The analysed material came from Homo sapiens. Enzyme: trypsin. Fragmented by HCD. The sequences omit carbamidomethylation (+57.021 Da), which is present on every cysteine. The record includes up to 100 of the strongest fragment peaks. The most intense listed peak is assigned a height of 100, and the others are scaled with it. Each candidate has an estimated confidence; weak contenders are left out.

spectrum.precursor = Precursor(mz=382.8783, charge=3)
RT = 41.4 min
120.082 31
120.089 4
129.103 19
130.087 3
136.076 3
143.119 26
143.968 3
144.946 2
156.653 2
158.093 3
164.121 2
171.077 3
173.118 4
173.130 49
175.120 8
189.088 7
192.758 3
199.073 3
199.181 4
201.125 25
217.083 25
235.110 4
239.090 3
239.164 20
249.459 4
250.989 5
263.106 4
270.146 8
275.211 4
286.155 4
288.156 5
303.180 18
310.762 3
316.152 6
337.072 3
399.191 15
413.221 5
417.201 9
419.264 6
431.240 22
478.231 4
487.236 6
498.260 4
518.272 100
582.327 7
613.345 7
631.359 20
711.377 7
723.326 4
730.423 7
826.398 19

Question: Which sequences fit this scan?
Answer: {"SLSEVLSQQR": "99%"}

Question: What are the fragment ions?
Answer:
| m/z | ion |
|---|---|
| 158.09 | y1-NH3 |
| 173.13 | a2 |
| 175.12 | y1 |
| 189.09 | SE-CO internal |
| 199.07 | SE-H2O internal |
| 201.13 | b2 |
| 217.08 | SE internal |
| 270.15 | b3-H2O |
| 286.16 | y2-NH3 |
| 288.16 | b3 |
| 303.18 | y2 |
| 316.15 | SEV internal |
| 399.19 | b4-H2O |
| 417.20 | b4 |
| 431.24 | y3 |
| 498.26 | b5-H2O |
| 518.27 | y4 |
| 613.35 | y5-H2O |
| 631.36 | y5 |
| 730.42 | y6 |

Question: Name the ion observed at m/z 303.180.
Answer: m/z 303.180 represents y2, namely the last 2 residues (QR), charge 1+.

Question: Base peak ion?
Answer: The annotation at m/z 518.272 is y4, which stands for the last 4 residues (SQQR), charge 1+.

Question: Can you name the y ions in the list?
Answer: y1, y2, y3, y4, y5 and y6.